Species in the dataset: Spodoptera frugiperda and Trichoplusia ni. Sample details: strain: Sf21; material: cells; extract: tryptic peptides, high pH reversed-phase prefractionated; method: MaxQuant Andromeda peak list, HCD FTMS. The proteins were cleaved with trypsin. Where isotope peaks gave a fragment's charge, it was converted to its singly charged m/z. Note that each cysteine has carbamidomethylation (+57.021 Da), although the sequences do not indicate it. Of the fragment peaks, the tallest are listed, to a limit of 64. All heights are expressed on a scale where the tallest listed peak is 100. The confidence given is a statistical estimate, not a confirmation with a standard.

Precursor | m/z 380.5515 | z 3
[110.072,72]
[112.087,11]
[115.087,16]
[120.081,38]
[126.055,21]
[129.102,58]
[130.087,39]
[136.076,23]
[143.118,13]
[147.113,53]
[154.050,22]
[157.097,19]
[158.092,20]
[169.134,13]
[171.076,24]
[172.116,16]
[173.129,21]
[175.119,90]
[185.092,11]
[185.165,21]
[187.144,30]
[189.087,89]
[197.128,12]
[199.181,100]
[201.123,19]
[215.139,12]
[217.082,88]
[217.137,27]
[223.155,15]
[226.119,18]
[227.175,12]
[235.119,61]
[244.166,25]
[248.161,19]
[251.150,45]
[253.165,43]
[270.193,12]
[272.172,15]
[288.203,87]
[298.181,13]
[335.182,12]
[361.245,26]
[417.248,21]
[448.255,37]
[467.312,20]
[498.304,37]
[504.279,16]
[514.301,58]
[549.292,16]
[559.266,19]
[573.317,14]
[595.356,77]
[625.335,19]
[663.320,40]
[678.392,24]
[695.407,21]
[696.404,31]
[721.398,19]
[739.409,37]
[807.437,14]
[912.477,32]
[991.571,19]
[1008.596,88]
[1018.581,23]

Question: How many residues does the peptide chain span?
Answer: The peptide is 9 residues long.

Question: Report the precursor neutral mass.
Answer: 1138.633 Da, found by subtracting 1.00728 from the m/z and multiplying the difference by 3.

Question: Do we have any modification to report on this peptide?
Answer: No reportable modification.

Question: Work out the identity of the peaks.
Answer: 112.087 is Imm-R-NH3; 158.092 is y1-NH3; 175.119 is y1; 201.123 is b3++; 217.137 is a2; 270.193 is y2-H2O; 288.203 is y2; 417.248 is y3; 448.255 is y7++; 514.301 is y4; 625.335 is y5-NH3; 721.398 is y6-H2O; 739.409 is y6; 991.571 is y8-NH3; 1008.596 is y8

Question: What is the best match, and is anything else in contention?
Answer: MLRPQPELR (prob. 0.95)
Probably co-isolated: IISETPHLTK, 3+, precursor 380.22. Ions: 147.113 is y1; 227.175 is b2; 248.161 is y2; 361.245 is y3; 498.304 is y4; 595.356 is y5; 696.404 is y6; 912.477 is y8